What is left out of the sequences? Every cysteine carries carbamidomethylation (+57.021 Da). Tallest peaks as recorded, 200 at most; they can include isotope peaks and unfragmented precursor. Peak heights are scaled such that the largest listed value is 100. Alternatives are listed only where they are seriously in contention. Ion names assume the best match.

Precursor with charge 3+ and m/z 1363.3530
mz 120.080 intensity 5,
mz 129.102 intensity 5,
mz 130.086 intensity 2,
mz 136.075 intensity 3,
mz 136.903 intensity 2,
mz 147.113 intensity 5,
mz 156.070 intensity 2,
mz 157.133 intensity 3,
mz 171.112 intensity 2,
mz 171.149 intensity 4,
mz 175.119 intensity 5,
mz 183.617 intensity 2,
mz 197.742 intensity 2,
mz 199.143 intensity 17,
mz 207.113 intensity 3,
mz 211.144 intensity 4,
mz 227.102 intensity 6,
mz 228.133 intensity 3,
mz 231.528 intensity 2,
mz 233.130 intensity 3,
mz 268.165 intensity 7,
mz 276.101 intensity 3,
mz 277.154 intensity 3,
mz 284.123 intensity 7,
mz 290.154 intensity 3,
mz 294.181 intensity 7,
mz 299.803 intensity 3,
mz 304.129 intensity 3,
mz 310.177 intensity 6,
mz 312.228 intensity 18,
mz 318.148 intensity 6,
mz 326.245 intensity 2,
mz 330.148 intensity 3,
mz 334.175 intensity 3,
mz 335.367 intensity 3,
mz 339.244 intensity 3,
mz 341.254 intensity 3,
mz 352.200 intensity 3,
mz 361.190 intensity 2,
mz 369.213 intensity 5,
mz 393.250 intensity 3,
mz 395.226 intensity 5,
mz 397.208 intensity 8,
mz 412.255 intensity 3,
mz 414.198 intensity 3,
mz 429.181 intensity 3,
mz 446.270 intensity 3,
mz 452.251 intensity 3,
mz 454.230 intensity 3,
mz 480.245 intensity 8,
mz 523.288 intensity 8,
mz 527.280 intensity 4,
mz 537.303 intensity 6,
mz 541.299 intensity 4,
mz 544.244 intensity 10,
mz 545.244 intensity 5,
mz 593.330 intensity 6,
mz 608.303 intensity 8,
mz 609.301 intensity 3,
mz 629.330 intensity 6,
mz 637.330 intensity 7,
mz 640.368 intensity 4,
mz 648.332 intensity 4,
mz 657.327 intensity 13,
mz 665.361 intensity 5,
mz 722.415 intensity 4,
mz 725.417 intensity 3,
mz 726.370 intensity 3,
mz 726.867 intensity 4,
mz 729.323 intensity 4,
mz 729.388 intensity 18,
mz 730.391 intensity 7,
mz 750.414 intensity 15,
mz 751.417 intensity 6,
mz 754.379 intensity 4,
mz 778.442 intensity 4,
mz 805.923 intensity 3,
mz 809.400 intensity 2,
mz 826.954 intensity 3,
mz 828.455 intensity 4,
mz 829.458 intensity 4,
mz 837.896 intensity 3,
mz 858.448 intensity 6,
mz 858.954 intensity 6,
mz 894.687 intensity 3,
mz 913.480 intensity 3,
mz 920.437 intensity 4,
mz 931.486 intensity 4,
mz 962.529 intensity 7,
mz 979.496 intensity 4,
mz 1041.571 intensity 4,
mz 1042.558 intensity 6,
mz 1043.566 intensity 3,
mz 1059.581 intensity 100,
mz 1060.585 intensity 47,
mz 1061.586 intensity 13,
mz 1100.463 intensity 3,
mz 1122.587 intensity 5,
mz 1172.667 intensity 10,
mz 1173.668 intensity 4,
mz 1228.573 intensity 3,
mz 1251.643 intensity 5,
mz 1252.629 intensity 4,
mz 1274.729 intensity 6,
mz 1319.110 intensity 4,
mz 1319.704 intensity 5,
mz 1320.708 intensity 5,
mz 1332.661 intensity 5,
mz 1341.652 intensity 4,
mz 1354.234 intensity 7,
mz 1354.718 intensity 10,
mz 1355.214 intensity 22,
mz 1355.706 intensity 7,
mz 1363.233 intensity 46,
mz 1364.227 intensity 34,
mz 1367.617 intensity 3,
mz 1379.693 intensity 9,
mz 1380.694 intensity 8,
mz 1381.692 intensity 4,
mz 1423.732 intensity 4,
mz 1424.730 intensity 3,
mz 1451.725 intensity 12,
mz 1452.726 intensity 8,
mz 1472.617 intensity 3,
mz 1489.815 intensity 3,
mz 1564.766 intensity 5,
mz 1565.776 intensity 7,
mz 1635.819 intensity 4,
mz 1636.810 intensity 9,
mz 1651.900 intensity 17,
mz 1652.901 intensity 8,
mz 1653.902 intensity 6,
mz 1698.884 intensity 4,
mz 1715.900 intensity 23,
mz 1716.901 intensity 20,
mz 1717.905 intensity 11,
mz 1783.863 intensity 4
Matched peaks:
* 147.113 = y1
* 310.177 = y2
* 537.303 = y4
* 665.361 = y5
* 778.442 = y6
* 962.529 = y8
* 1059.581 = y9
* 1172.667 = y10
* 1319.704 = y11
* 1489.815 = y13
* 1715.900 = y15
* 858.448 = y15^2+
* 199.143 = b2
* 312.228 = b3
* 725.417 = b7
* 1122.587 = b10
* 1251.643 = b11
* 1379.693 = b12
* 1564.766 = b14
* 1635.819 = b15
* 920.437 = b17^2+
* 129.102 = y1-H2O
* 130.086 = y1-NH3
* 648.332 = y5-NH3
* 1041.571 = y9-H2O
* 1042.558 = y9-NH3
* 1651.900 = y15-CH4SO
* 1698.884 = y15-NH3
* 809.400 = b15-H2O^2+
* 171.149 = a2
* 171.112 = int. LG
* 211.144 = int. LP
* 227.102 = int. PE
* 228.133 = int. NI
* 276.101 = int. AM[Oxidation]G
* 277.154 = int. IY
* 284.123 = int. PEG
* 318.148 = int. M[Oxidation]GL
* 326.245 = int. VIL
* 334.175 = int. FSV
* 395.226 = int. LPPS
* 397.208 = int. PEGI
* 412.255 = int. ILGQ
* 414.198 = int. LGQD
* 523.288 = int. PPSLQ
* 544.244 = int. PEGIM[Oxidation]
* 637.330 = int. PPSLQN
* 657.327 = int. PEGIM[Oxidation]L
* 120.080 = imm(F)
* 136.075 = imm(Y)
* 545.244 = int. PEGIM[Oxidation] isotope
* 858.954 = y15^2+ isotope
* 1043.566 = y9-NH3 isotope
* 1060.585 = y9 isotope
* 1061.586 = y9 2nd isotope
* 1173.668 = y10 isotope
* 1320.708 = y11 isotope
* 1380.694 = b12 isotope
* 1381.692 = b12 2nd isotope
* 1565.776 = b14 isotope
* 1652.901 = y15-CH4SO isotope
* 1653.902 = y15-CH4SO 2nd isotope
* 1716.901 = y15 isotope
* 1717.905 = y15 2nd isotope
Suggested sequence: VVILGQDPYHEQGQAM[Oxidation]GLSFSVPEGIM[Oxidation]LPPSLQNIYK
Certainty: 99%
Elemental formula: C184H287N45O56S2
Calculated mass: 4087.0435 Da
Error: -1.5 ppm
Intensity explained: 56%
Cleavages seen: 20 of 36
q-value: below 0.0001
Protein match: Uracil-DNA glycosylase (ung, A0A2D3LIS9)
Position in protein: 58-94
Protein's organism: Prevotella intermedia

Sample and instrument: This one is from Prevotella intermedia ATCC 25611 = DSM 20706. Experimental condition: strain: ATCC 25611; medium: brain-heart infusion and tryptic soy broth with hemin, vitamin K and cysteine; time: 24 h growth. enzyme=trypsin. Spectrometer: Orbitrap Fusion Lumos.